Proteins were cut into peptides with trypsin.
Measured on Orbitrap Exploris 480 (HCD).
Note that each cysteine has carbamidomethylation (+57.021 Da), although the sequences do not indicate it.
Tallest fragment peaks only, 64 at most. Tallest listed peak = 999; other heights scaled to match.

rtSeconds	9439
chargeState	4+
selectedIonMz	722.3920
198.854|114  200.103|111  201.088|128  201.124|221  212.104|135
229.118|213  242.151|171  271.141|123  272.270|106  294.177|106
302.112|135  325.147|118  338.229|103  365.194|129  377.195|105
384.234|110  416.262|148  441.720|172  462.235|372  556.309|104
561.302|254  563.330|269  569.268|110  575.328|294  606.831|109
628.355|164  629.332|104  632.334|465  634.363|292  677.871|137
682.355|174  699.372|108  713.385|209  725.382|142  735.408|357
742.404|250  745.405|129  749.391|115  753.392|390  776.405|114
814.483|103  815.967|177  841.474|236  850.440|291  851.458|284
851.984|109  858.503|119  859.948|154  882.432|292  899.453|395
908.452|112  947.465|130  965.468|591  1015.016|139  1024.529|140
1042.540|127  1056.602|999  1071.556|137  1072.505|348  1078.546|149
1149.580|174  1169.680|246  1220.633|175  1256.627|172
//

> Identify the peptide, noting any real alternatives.
1. VRQPFNVNSLAQAAAVAALDDTAFLQR | very likely

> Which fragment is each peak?
242.151 is int AAV; 271.141 is int AQA; 384.234 is b3; 416.262 is y3; 563.330 is y4; 628.355 is b5; 634.363 is y5; 677.871 is b12++; 713.385 is b13++; 725.382 is b6-NH3; 735.408 is y6; 742.404 is b6; 841.474 is b7; 850.440 is y7; 947.465 is y8-H2O; 965.468 is y8; 1015.016 is y20-NH3++; 1024.529 is b9-H2O; 1042.540 is b9; 1078.546 is y9; 1149.580 is y10; 1220.633 is y11

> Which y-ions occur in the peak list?
y3, y4, y5, y6, y7, y8, y9, y10 and y11.

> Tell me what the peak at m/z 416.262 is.
At m/z 416.262 the ion is y3, which denotes the last 3 residues (LQR), charge 1+.